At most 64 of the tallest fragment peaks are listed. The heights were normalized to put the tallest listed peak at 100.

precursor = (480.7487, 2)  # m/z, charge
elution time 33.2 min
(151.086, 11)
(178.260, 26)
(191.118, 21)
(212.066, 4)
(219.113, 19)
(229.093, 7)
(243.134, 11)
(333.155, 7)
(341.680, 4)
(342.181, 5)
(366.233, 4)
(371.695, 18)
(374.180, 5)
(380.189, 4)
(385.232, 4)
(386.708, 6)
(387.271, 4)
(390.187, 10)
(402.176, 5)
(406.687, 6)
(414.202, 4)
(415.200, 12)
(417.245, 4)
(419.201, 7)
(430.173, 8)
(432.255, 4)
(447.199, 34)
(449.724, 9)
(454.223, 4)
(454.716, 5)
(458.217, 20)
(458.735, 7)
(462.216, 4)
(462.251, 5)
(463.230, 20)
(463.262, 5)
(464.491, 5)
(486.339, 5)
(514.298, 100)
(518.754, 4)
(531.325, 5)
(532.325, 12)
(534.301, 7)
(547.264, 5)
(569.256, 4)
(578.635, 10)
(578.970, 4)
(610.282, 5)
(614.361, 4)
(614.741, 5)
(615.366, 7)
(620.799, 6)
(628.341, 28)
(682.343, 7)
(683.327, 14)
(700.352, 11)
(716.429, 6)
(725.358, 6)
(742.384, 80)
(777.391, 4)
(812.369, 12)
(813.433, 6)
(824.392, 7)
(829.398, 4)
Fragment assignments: [(417.245, "y3"), (514.298, "y4"), (628.341, "y5"), (742.384, "y6"), (371.695, "y6²⁺"), (219.113, "b2"), (333.155, "b3"), (447.199, "b4"), (700.352, "b6"), (829.398, "b7"), (415.200, "b7²⁺"), (243.134, "y2-H2O"), (725.358, "y6-NH3"), (430.173, "b4-NH3"), (682.343, "b6-H2O"), (683.327, "b6-NH3"), (812.369, "b7-NH3"), (406.687, "b7-NH3²⁺"), (191.118, "a2"), (419.201, "a4"), (229.093, "int(NN)")]
Proposed peptide: FANNPREL
Confidence: 0.99
Modifications: none | Calculated monoisotopic mass: 959.4825 Da | Matched intensity: 59% | Bonds covered: 6 of 7 | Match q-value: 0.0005 | Protein match: Vacuolar protein sorting-associated protein 11 homolog (VPS11, Q9H270) | Protein positions: 597-604 | Protein's organism: Homo sapiens | Precursor neutral mass: 959.483 Da | Order not shown by the fragments: F1-A2

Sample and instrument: The sample was taken from Homo sapiens. Sample details: material: brain tumor tissue; clinical group: medulloblastoma; extract: HLA class I immunoprecipitation (W6/32). Digestion enzyme: none used. Fragmentation by CID; spectra measured on Orbitrap Fusion Lumos.